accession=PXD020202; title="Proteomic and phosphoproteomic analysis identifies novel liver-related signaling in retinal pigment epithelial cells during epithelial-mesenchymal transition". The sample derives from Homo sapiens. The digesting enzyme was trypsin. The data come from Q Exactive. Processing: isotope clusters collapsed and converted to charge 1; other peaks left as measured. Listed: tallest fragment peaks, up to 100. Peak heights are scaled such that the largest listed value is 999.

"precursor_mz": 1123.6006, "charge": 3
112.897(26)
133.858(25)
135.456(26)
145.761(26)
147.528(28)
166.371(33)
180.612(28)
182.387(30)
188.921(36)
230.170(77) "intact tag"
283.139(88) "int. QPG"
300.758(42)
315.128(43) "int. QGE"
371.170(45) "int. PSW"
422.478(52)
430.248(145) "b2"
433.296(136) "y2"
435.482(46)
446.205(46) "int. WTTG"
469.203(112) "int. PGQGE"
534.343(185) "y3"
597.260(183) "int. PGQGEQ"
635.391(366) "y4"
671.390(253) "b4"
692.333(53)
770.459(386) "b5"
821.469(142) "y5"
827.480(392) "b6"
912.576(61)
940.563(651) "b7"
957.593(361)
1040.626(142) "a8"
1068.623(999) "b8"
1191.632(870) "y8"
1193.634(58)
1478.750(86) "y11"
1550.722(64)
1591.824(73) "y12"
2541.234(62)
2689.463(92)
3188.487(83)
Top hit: (tmt)-AEIQVGLQPGQGEQLLASEPSWWTTGK(tmt)
Match confidence: confident
Other possibilities: n/a
Calculated mass: 3367.7818 Da
Precursor mass error: -0.5 ppm
Observed mass: 3367.780 Da